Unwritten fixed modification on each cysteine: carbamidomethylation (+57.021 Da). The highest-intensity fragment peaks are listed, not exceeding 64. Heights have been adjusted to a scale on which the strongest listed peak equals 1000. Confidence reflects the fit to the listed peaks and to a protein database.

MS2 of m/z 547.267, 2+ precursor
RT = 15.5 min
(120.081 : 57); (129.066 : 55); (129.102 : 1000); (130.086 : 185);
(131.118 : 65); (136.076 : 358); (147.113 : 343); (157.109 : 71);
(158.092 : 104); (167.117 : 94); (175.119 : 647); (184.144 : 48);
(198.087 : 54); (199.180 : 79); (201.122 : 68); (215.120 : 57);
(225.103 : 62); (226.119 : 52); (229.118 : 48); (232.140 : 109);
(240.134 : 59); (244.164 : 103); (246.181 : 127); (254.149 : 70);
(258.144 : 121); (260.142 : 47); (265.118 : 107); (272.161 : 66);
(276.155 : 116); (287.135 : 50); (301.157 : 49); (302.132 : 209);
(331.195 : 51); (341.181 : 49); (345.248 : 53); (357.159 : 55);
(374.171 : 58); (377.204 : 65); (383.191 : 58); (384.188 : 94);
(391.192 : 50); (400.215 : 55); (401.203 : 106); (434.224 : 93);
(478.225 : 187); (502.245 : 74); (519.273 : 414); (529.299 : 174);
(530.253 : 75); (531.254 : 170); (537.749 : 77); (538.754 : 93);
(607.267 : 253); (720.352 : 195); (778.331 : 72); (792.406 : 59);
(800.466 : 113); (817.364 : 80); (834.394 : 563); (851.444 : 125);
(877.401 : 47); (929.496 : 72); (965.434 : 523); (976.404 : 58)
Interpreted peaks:
- 157.109: y1-H2O
- 158.092: y1-NH3
- 175.119: y1
- 260.142: b2
- 287.135: y2-NH3
- 357.159: b3-NH3
- 391.192: y3
- 478.225: y4
- 538.754: precursor-NH3++
- 607.267: y5
- 720.352: y6
- 817.364: y7-NH3
- 834.394: y7
- 965.434: y8
Proposed sequence: KMNLESSER, probability 99%
Mods: none | Chemical formula: C43H76N14O17S | Bond coverage: 7 of 8 | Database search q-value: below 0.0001 | Protein match: Coiled-coil domain-containing protein 158 (Ccdc158, Q8CDI6) | Residues whose order the peaks leave open: S7-E8

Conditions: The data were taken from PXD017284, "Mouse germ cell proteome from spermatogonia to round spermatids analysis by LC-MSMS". Species sampled: Mus musculus. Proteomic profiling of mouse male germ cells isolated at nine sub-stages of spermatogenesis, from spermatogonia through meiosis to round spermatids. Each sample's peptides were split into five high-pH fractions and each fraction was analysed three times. Recorded for this sample: material: male germ cells; time: round spermatids; fraction: fraction 1. Proteolysis: trypsin. How were the spectra acquired? On Q Exactive HF, using HCD.